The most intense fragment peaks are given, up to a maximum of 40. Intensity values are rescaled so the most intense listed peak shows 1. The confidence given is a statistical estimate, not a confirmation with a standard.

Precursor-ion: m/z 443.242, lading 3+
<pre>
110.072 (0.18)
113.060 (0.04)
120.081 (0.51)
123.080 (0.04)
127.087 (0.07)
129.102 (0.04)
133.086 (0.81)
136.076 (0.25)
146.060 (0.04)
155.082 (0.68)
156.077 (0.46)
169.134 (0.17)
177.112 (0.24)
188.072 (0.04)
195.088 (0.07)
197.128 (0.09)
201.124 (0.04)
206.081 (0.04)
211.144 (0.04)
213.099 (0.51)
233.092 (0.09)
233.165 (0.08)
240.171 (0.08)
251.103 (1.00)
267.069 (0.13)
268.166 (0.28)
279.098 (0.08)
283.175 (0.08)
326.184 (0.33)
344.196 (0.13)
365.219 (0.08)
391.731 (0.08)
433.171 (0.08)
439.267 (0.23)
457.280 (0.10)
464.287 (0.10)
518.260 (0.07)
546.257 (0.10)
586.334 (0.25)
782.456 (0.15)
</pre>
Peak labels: 156.077 y1, 213.099 y2, 326.184 y3, 439.267 y4, 586.334 y5, 782.456 y7, 391.731 y7(2+), 279.098 b2, 433.171 b4, 546.257 b5, 195.088 y2-H2O, 251.103 a2, 518.260 a5, 127.087 int(PG-CO), 155.082 int(PG), 169.134 int(PV-CO), 197.128 int(PV), 211.144 int(LP), 268.166 int(PGL), 344.196 int(PVF), 365.219 int(PGLP), 457.280 int(LPVF), 464.287 int(PGLPV), 110.072 H immonium, 120.081 F immonium, 136.076 Y immonium
Plausible peptides:
  DYPGLPVFLLGH | almost certain
Monoisotopic mass: 1326.6972 Da
Bonds covered: 8 of 11
Source protein: Monoglyceride lipase (MGLL, Q99685)
Residues: 110-121

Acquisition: The origin of the sample is Homo sapiens. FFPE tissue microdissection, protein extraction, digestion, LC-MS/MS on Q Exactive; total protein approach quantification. Experimental condition: material: colorectal tissue, microdissected cells (FFPE); clinical group: adenoma. The technique used to fragment the peptides was HCD.